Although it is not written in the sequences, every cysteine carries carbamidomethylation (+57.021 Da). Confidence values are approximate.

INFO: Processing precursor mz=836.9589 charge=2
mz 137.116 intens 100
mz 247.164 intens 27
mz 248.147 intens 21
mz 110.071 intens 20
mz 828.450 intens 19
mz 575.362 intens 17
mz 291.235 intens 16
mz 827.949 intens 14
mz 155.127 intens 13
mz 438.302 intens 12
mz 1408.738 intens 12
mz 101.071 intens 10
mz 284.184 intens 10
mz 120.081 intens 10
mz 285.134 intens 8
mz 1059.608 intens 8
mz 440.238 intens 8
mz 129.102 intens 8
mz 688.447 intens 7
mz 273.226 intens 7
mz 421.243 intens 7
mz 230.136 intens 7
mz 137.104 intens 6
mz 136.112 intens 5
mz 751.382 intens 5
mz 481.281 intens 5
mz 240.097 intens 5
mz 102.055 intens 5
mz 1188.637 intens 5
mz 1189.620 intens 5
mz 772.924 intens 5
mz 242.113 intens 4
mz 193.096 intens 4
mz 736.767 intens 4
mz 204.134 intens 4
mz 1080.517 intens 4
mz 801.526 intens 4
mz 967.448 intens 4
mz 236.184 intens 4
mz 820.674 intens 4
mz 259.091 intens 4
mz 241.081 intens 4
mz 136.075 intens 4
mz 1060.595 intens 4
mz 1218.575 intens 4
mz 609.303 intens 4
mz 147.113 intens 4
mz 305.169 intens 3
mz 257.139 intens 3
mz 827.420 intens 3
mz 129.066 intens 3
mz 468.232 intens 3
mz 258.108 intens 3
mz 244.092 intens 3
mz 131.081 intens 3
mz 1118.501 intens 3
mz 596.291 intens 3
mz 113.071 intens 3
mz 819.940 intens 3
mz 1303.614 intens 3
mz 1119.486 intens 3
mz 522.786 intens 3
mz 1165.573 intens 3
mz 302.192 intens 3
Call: QK(+8)GYEEEIIHFK(+8)K(+8) [confident, 99%]
Mods: a heavy SILAC label on K2, a heavy SILAC label on K12 and a heavy SILAC label on K13
Elemental formula: C58[13C]18H117N13[15N]6O22
Error: -0.8 ppm
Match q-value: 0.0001
Protein match: DNA repair protein RAD50 (RAD50, Q92878)
Position in protein: 1078-1090
Taxon: Homo sapiens
Peak identities: y1 (155.127), y2 (291.235), y3 (438.302), y4 (575.362), y5 (688.447), y6 (801.526), y8 (1059.608), y9 (1188.637), y11 (1408.738), y12²⁺ (772.924), y1-H2O (137.116), y2-H2O (273.226), b2-H2O (247.164), b2-NH3 (248.147), b3-NH3 (305.169), b4-NH3 (468.232), b5-H2O (596.291), b8-H2O (967.448), b10-NH3 (1218.575), b10-H2O²⁺ (609.303), b12-NH3²⁺ (751.382), a1 (101.071), precursor-H2O²⁺ (827.949), precursor-NH3²⁺ (828.450), internal-EE-H2O (241.081), internal-HF-CO (257.139), internal-EE (259.091), internal-FK(+8) (284.184), internal-HF (285.134), internal-HFK(+8) (421.243), imm(E) (102.055), imm(H) (110.071), imm(F) (120.081), imm(Y) (136.075)

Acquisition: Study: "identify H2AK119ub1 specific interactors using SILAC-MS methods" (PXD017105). The sample under study is from Homo sapiens. The sample: strain: HEK293T; material: nuclear extract pull-down; extract: mononucleosome pull-down, in-gel digest; bait: H2AK119ub1 mononucleosome and unmodified H2A mononucleosome mixed. Proteolysis was carried out with trypsin. The peptide ions were fragmented by HCD; the mass spectrometer was Q Exactive.